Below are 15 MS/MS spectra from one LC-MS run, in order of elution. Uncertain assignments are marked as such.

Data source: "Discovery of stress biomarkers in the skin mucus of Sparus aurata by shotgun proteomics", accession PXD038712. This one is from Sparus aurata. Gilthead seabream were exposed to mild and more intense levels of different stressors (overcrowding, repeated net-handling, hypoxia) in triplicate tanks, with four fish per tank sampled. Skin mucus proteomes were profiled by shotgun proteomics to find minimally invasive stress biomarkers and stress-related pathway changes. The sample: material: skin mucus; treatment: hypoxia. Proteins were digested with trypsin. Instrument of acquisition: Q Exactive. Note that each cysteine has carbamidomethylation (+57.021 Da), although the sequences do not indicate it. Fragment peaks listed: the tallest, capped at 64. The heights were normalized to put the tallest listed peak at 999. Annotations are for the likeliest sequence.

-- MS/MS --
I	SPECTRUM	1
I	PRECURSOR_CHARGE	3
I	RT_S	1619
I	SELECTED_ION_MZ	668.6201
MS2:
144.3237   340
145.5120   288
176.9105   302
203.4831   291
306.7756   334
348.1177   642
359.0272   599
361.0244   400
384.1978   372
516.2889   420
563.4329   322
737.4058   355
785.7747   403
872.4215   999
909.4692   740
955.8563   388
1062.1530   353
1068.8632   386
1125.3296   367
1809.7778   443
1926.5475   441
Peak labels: 909.4692 = y7
Putative peptide: TQSQQCDSCPMQQLHR (about even, 60%)

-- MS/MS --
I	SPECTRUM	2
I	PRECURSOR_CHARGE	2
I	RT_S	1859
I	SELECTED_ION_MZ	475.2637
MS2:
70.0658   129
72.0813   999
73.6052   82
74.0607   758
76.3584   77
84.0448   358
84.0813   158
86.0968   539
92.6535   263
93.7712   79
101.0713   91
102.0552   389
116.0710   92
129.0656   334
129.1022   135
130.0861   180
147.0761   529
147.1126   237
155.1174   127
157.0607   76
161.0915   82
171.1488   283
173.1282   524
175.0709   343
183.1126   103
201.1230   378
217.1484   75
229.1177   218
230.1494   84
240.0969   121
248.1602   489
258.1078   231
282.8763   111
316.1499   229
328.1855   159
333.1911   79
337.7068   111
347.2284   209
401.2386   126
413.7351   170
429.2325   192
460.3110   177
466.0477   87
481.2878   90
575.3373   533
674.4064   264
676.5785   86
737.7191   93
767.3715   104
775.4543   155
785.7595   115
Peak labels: 147.1126 = y1; 248.1602 = y2; 347.2284 = y3; 460.3110 = y4; 575.3373 = y5; 674.4064 = y6; 337.7068 = y6++; 775.4543 = y7; 175.0709 = b2; 129.1022 = y1-H2O; 130.0861 = y1-NH3; 230.1494 = y2-H2O; 157.0607 = b2-H2O; 258.1078 = b3-H2O; 147.0761 = a2; 173.1282 = internal-TV-CO; 183.1126 = internal-TV-H2O; 201.1230 = internal-TV; 229.1177 = internal-DL; 316.1499 = internal-TVD; 328.1855 = internal-VDL; 429.2325 = internal-TVDL; 72.0813 = imm V; 74.0607 = imm T; 84.0813 = imm K-NH3; 86.0968 = imm L/I
Putative peptide: SSTVDLVTK (almost certain, 99%)
Precursor error: +0.1 ppm | Protein match: Inositol-1-monophosphatase (LOC115570187, A0A671WEN1)

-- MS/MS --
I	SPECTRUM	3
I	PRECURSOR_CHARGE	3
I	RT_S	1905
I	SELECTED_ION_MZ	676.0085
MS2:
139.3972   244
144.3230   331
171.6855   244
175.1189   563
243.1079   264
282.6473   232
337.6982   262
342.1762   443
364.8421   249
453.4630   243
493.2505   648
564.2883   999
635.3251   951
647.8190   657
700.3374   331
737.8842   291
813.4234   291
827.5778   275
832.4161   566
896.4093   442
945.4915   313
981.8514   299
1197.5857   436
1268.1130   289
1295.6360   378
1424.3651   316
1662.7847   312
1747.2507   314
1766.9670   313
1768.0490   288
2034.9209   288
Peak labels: 175.1189 = y1; 700.3374 = y6; 813.4234 = y7; 1197.5857 = y11; 647.8190 = y12++; 493.2505 = b6; 564.2883 = b7; 282.6473 = b7++; 635.3251 = b8
Putative peptide: HAAAAAAAPPPGTELANNPER (highly likely, 90%)
Precursor error: +0.4 ppm | Protein match: PRKC, apoptosis, WT1, regulator (PAWR, A0A671XCL4)

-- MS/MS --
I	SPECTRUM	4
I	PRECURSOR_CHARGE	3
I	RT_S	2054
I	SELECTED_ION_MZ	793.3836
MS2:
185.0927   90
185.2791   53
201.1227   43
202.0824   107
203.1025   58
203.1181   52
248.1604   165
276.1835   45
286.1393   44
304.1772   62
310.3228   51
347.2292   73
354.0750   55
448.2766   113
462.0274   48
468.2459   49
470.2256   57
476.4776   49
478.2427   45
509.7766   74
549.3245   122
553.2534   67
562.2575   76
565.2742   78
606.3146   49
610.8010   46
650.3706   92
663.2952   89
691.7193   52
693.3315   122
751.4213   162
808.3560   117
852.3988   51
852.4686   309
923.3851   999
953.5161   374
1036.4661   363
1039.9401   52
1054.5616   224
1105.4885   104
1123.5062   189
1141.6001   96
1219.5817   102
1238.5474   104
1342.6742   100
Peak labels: 1123.5062 = y9; 562.2575 = y9++; 470.2256 = b4; 1141.6001 = b11; 1105.4885 = y9-H2O; 553.2534 = y9-H2O++
Putative peptide: (pyro)-QRAMSVASILTNTMEELEESR (about even, 45%)

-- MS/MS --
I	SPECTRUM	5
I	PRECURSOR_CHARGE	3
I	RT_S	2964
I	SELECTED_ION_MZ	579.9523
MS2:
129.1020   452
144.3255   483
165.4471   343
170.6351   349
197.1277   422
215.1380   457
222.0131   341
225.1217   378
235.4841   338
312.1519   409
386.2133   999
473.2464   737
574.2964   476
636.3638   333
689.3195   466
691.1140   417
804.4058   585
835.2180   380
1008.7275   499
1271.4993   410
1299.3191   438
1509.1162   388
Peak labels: 386.2133 = y3; 473.2464 = y4; 574.2964 = y5; 689.3195 = y6; 225.1217 = b2-H2O; 215.1380 = a2
Putative peptide: ELGAVHVDVEDTSPNR (highly likely, 90%)
Precursor error: +1.2 ppm | Protein match: BolA family member 2B (BOLA2B, A0A671URR6)

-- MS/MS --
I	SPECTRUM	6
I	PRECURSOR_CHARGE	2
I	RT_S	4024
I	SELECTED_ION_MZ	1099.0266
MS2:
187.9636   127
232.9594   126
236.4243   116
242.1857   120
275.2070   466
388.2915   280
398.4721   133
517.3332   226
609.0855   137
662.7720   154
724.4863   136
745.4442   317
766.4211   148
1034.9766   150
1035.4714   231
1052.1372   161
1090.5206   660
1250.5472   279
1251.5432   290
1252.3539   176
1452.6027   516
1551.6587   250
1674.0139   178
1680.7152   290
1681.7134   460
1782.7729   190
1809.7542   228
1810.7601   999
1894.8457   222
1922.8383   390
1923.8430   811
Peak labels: 275.2070 = y2; 388.2915 = y3; 517.3332 = y4; 745.4442 = y6; 766.4211 = y13++; 1250.5472 = b11; 1452.6027 = b13; 1551.6587 = b14; 1680.7152 = b15; 1809.7542 = b16; 1922.8383 = b17; 1894.8457 = a17; 242.1857 = internal-IK; 1251.5432 = b11 iso1; 1681.7134 = b15 iso1; 1923.8430 = b17 iso1
Putative peptide: GAFCDDDRITVSDVEEIKK (highly likely, 90%)
Precursor error: +0.8 ppm | Protein match: Inositol-1-monophosphatase (LOC115570187, A0A671WEN1)

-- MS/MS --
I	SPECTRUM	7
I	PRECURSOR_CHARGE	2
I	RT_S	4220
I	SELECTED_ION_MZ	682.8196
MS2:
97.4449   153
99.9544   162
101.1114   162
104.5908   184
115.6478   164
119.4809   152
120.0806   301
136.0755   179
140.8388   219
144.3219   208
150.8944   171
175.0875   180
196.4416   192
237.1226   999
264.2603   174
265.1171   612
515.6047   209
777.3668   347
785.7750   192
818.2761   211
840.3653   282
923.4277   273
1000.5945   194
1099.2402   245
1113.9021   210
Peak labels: 840.3653 = y7; 265.1171 = b2; 237.1226 = a2; 120.0806 = imm F; 136.0755 = imm Y
Putative peptide: TYLFSGPNYM(ox)R (about even, 60%)

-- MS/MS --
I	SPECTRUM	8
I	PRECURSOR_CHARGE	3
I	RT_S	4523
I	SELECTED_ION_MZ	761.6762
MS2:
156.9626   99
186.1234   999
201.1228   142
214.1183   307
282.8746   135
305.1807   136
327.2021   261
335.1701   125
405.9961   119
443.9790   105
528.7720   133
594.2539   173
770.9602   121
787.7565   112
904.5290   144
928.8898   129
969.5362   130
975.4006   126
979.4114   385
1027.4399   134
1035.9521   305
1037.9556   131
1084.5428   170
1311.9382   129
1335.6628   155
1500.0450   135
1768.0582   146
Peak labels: 305.1807 = y3; 594.2539 = y5; 214.1183 = b2; 327.2021 = b3; 186.1234 = a2
Putative peptide: NVLTGSADNSCRLWDCETGK (about even, 60%)

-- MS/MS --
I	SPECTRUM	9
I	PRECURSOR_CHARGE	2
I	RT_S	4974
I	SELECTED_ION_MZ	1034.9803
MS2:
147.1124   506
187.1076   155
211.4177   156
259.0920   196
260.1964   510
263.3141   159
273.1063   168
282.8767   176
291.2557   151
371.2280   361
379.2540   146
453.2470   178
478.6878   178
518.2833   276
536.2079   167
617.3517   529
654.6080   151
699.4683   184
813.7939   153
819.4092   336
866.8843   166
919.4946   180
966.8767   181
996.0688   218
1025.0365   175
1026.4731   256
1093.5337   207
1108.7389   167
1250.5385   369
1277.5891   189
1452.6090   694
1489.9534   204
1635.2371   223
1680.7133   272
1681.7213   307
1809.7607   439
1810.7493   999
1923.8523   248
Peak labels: 147.1124 = y1; 260.1964 = y2; 518.2833 = y4; 617.3517 = y5; 819.4092 = y7; 1250.5385 = b11; 1452.6090 = b13; 1680.7133 = b15; 1809.7607 = b16; 371.2280 = y3-H2O; 1923.8523 = y16-NH3; 1026.4731 = precursor-NH3++; 187.1076 = internal-VS; 259.0920 = internal-EE; 1681.7213 = b15 iso1
Putative peptide: GAFCDDDRITVSDVEEIK (highly likely, 90%)
Precursor error: +2.0 ppm | Protein match: Inositol-1-monophosphatase (LOC115570187, A0A671WEN1)

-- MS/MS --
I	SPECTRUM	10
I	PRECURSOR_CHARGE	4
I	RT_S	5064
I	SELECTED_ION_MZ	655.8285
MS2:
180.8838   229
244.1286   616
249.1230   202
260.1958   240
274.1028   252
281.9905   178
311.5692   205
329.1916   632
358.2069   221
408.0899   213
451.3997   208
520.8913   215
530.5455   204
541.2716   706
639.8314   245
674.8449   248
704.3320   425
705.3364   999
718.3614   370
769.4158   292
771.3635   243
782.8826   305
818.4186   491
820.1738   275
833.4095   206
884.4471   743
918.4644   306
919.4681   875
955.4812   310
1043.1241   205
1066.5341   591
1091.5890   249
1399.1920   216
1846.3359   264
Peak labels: 260.1958 = y2; 1091.5890 = y9; 674.8449 = y12++; 718.3614 = y13++; 782.8826 = y14++; 833.4095 = y15++; 769.4158 = b6; 884.4471 = b7; 955.4812 = b8; 274.1028 = internal-SAD
Putative peptide: LQRELEDATESADAMNREVTTLK (highly likely, 90%)
Precursor error: +1.5 ppm | Protein match: Myosin-9 (MYH9, A0A671YF00)
Apparently also in the isolation window: SGVFTIYPDGPR, 2+, precursor 654.83. Ions: 244.1286 = b3; 329.1916 = y3; 541.2716 = y5; 704.3320 = y6; 918.4644 = y8

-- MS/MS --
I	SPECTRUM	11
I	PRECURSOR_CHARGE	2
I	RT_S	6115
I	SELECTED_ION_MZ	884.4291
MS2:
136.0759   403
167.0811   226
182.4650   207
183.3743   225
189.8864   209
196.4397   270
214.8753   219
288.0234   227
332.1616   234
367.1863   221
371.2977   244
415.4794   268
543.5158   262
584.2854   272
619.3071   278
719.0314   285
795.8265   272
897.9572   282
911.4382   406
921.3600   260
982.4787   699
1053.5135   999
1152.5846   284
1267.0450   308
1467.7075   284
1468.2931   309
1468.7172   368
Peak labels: 911.4382 = y8; 982.4787 = y9; 1053.5135 = y10; 1152.5846 = y11; 1467.7075 = y14; 1468.7172 = y14 iso1
Putative peptide: SVNPSMVAAFGACSLTR (highly likely, 90%)
Precursor error: -0.4 ppm | Protein match: ATP-dependent (S)-NAD(P)H-hydrate dehydratase (NAXD, A0A671WA51)

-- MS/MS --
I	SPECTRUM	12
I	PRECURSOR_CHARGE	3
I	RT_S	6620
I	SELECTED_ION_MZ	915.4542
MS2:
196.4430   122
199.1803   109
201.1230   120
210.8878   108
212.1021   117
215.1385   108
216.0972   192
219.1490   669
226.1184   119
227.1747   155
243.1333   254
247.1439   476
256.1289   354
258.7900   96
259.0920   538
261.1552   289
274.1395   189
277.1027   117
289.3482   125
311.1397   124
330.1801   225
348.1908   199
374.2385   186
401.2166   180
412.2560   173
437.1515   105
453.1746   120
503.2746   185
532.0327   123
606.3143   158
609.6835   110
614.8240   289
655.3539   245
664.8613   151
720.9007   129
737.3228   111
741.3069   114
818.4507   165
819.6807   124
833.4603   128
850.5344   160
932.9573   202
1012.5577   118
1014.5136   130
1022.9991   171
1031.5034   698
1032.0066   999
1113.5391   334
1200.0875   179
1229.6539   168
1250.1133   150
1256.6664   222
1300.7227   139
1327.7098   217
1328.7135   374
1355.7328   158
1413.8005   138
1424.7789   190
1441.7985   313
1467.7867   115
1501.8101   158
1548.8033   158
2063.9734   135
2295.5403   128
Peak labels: 261.1552 = y2; 374.2385 = y3; 503.2746 = y4; 1548.8033 = y13; 1031.5034 = y18++; 247.1439 = b2; 348.1908 = b3; 1022.9991 = y18-NH3++; 330.1801 = b3-H2O; 401.2166 = b4-H2O; 219.1490 = a2; 256.1289 = internal-PTG; 274.1395 = internal-TAT; 1032.0066 = y18++ iso1
Putative peptide: FVTATYPTGEEQGEYIRAVEELNK (highly likely, 90%)
Precursor error: +2.4 ppm | Protein match: Programmed cell death 6-interacting protein (pdcd6ip, A0A671U1Q6)

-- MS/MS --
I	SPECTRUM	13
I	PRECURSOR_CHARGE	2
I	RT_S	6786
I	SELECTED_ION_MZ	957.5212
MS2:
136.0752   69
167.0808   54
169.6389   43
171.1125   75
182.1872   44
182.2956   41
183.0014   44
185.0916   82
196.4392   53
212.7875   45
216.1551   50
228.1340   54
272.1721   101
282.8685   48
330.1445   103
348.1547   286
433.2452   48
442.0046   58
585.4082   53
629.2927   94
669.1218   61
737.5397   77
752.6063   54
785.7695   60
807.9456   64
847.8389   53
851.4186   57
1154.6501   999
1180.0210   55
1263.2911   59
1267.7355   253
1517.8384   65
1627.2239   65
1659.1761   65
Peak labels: 585.4082 = y5; 1154.6501 = y10; 1267.7355 = y11; 1517.8384 = y13; 807.9456 = y14++; 171.1125 = b2; 629.2927 = b6-H2O; 167.0808 = internal-PS-H2O; 185.0916 = internal-PS; 330.1445 = internal-PSY-H2O; 348.1547 = internal-PSY; 136.0752 = imm Y
Putative peptide: LGEPSYLPTQQDILLAR (highly likely, 90%)
Precursor error: +1.1 ppm | Protein match: G protein subunit alpha 13 (GNA13, A0A671X8G0)

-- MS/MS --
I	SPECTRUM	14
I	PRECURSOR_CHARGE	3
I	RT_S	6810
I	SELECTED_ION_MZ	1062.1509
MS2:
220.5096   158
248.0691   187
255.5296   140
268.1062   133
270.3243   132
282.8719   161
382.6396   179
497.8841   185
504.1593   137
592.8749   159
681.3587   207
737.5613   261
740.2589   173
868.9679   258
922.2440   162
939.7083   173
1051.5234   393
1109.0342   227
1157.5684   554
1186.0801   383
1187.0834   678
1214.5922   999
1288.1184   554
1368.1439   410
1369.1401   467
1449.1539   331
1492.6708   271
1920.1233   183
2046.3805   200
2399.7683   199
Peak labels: 681.3587 = y13++; 868.9679 = y16++; 1051.5234 = y19++; 1109.0342 = y20++; 1157.5684 = y21++; 1186.0801 = y22++; 1214.5922 = y23++; 1288.1184 = y24++; 1368.1439 = y25++; 248.0691 = internal-SC
Putative peptide: TTSCCFGGPDYSDLYVTSASLGLGQSERR (highly likely, 90%)
Precursor error: +2.2 ppm | Protein match: Regucalcin (RGN, A0A671YSJ5)

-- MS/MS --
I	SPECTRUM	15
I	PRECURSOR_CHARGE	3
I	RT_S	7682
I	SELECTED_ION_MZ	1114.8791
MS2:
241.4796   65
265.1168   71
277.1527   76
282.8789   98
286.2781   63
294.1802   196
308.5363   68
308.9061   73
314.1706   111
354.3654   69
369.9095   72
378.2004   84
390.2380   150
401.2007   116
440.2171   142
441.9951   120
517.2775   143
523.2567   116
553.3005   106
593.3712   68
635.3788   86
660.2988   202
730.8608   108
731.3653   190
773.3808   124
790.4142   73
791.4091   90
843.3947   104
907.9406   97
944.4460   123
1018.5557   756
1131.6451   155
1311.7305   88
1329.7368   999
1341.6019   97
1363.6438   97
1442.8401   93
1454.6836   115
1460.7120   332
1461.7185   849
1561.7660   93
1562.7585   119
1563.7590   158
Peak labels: 1018.5557 = y9; 1131.6451 = y10; 1329.7368 = y12; 1442.8401 = y13; 314.1706 = b3; 401.2007 = b4; 660.2988 = b6; 1311.7305 = y12-H2O; 1562.7585 = y28-H2O++; 378.2004 = internal-TYL
Putative peptide: AEISCVDNKDGTCSVTYLPTLPGDYNILVK (about even, 60%)
Apparently also in the isolation window: LLYYLTPPQFSNATTPLCK, 2+, precursor 1114.08. Ions: 390.2380 = b3; 517.2775 = y4; 553.3005 = b4; 790.4142 = y7; 1460.7120 = y13; 1561.7660 = y14